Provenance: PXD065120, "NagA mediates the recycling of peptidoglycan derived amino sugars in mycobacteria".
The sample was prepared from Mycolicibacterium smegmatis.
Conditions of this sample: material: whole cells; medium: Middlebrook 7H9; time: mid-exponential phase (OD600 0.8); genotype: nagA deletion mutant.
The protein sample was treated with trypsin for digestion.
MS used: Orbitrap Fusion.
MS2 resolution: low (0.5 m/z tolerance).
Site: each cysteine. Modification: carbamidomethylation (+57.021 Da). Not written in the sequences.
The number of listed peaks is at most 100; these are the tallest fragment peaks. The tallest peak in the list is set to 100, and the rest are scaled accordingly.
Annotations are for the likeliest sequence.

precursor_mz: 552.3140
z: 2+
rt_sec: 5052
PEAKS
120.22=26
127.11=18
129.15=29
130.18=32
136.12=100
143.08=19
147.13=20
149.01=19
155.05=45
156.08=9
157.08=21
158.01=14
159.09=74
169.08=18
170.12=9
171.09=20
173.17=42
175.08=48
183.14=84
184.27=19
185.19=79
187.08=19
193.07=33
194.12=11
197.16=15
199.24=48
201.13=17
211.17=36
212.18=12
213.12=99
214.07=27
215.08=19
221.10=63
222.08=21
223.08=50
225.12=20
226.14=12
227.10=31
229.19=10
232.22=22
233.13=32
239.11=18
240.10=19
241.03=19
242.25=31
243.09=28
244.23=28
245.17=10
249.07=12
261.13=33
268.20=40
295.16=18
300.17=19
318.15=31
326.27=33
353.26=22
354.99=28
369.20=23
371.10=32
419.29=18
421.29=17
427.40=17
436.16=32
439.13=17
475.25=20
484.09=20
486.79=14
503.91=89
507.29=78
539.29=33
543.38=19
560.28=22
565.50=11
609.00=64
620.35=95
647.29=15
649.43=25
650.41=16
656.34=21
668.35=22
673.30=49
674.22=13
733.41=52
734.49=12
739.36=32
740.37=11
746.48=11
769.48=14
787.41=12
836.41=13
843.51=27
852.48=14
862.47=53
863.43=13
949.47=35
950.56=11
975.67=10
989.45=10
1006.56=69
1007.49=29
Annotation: 620.35 (y6) | 507.29 (y5) | 862.47 (y8) | 733.41 (y7) | 175.08 (y1) | 371.10 (b4) | 436.16 (y4) | 242.25 (b3) | 129.15 (b2) | 120.22 (Imm-F) | 353.26 (b4-H2O) | 668.35 (b7) | 232.22 (y2) | 157.08 (y1-H2O) | 543.38 (prec-H2O²⁺) | 863.43 (y8+i) | 734.49 (y7+i) | 975.67 (y9)
Top hit: AGLELLAFGGR
ID confidence: 0.99
Precursor mass error: -0.0 ppm
Bonds covered: 8 of 10
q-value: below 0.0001
Precursor neutral mass: 1102.613 Da
Order taken from the database: A1-G2, F8-G9